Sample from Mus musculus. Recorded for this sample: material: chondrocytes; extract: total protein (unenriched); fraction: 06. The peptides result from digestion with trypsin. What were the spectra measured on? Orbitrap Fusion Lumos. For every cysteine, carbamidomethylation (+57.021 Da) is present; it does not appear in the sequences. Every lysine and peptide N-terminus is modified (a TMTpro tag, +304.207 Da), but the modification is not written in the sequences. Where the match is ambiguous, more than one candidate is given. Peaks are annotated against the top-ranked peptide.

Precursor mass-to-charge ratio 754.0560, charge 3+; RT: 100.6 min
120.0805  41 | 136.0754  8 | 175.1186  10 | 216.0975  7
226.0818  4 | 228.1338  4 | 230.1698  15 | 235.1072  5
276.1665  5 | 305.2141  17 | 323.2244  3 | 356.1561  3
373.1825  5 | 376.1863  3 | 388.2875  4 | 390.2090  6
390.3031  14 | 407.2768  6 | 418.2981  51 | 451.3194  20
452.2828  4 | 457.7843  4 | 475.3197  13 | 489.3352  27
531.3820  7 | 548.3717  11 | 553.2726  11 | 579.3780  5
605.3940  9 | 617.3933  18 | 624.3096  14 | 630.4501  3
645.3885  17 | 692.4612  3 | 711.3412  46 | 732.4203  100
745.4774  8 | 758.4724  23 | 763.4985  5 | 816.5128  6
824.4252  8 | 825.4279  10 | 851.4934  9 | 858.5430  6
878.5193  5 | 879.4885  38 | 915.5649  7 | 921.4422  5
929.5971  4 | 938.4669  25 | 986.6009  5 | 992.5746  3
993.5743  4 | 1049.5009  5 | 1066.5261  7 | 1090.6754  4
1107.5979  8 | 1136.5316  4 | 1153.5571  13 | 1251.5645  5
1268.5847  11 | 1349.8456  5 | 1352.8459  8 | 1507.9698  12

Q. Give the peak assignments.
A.
732.4203 b4
418.2981 b1
711.3412 y6
120.0805 immonium F
879.4885 b5
489.3352 b2
938.4669 y8
617.3933 b3
305.2141 whole tag
624.3096 y5
390.3031 a1
1153.5571 y10
1268.5847 y11
553.2726 y4
175.1186 y1
851.4934 a5
136.0754 immonium Y
1107.5979 b7
824.4252 y7
216.0975 internal SQ
1066.5261 y9
390.2090 y3
1049.5009 y9-NH3
235.1072 internal AY
276.1665 y2
373.1825 y3-NH3
921.4422 y8-NH3
1251.5645 y11-NH3
993.5743 b6 13C
1136.5316 y10-NH3
228.1338 internal NL
992.5746 b6
376.1863 internal DFL

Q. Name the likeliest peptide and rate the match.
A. LAQDFLDSQNLSAYNTR
Certainty: near certain

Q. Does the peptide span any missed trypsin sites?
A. No missed sites.

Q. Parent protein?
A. Dipeptidyl peptidase 3 (Dpp3, Q99KK7), residues 183 to 199 (other genes whose proteins hold it: 1).